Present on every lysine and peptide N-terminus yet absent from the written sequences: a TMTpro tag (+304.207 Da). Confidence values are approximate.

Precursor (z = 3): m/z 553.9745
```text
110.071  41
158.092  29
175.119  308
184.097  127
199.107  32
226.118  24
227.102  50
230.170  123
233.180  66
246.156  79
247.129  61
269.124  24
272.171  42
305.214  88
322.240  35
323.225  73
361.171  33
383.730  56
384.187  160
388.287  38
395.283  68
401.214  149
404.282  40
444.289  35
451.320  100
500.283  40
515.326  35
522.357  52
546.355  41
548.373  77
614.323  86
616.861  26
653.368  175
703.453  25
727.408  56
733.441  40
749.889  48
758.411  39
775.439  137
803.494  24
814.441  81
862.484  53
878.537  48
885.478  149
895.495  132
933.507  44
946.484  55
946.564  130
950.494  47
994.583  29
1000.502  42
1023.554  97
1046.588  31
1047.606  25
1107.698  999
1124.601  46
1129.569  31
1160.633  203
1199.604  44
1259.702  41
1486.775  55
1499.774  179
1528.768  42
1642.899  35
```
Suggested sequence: RAQDASLNVPER (high, 99%)
Formula: C63[13C]7H119N21[15N]2O23 | Monoisotopic mass: 1658.9025 Da | From protein: Myb-binding protein 1A (Mybbp1a, Q7TPV4) | Protein's organism: Mus musculus | Precursor neutral mass: 1658.902 Da
Ion assignments:
158.09,y1-17
175.12,y1
305.21,tag ion
384.19,y3-17
401.21,y3
500.28,y4
515.33,b2-17
614.32,y5
727.41,y6
758.41,b4-17
775.44,b4
814.44,y7
885.48,y8
933.51,b6
1000.50,y9
1046.59,b7
1160.63,b8
1199.60,y11
1259.70,b9

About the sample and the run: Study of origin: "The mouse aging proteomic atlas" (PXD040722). The material is from Mus musculus. Recorded for this sample: strain: C57BL/6J; genotype: wild type; mixed in run: ages 6, 15, 24 and 30 months. Proteins were subjected to digestion with trypsin. Mass spectrometer: Orbitrap Fusion Lumos.